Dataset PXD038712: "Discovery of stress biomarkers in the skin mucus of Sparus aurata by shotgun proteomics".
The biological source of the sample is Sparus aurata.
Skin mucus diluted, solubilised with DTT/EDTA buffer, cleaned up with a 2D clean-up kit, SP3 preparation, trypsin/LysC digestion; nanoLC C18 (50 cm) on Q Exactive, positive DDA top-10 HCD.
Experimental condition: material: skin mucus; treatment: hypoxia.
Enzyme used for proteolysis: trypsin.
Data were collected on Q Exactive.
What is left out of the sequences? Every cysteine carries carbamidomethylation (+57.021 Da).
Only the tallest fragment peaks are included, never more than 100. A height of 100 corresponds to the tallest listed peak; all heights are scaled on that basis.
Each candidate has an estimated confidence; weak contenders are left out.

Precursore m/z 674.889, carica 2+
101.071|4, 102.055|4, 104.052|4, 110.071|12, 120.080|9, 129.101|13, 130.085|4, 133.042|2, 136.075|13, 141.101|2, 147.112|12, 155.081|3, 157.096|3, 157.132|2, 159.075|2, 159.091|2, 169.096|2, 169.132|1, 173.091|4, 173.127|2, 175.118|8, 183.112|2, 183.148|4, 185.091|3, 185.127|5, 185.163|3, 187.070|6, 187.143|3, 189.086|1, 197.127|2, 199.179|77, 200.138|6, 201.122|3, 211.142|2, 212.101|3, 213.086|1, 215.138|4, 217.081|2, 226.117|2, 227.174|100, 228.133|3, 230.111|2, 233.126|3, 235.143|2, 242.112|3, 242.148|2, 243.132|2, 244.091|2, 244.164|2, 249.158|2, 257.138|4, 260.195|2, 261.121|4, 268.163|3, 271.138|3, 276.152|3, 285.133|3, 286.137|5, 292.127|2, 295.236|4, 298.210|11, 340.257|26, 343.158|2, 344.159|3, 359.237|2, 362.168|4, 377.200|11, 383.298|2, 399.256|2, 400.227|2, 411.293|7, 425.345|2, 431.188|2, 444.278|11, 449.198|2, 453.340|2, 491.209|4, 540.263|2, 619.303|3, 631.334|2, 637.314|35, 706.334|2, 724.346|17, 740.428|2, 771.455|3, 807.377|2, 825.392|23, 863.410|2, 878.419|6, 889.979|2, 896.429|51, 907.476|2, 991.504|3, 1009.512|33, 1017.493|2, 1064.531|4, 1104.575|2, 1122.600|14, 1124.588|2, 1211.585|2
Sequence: LLIIATSPYTEK
Reliability: 0.99
Modified residues: none
Formula: C63H105N13O19
Monoisotopic mass: 1347.7650 Da
Organism: Sparus aurata
Measured neutral mass: 1347.763 Da
Annotation:
ion	m/z
immonium E	102.055
y1-H2O	129.101
y1-NH3	130.085
immonium Y	136.075
y1	147.112
internal-AT-H2O	155.081
internal-SP-CO	157.096
internal-IA-CO	157.132
internal-AT	173.091
internal-SP	185.091
internal-IA	185.127
internal-TS	189.086
a2	199.179
b2	227.174
internal-PY-CO	233.126
internal-PY	261.121
y2	276.152
internal-TSP	286.137
internal-IIA	298.210
b3	340.257
internal-PYT-H2O	344.159
internal-PYT	362.168
y3	377.200
internal-IIAT	399.256
internal-LIIA	411.293
a4	425.345
internal-TSPY	449.198
b4	453.340
internal-PYTE	491.209
y4	540.263
y5-H2O	619.303
y5	637.314
y6-H2O	706.334
y6	724.346
y7-H2O	807.377
y7	825.392
y8-H2O	878.419
y8	896.429
y9-H2O	991.504
y9	1009.512
y10-H2O	1104.575
y10	1122.600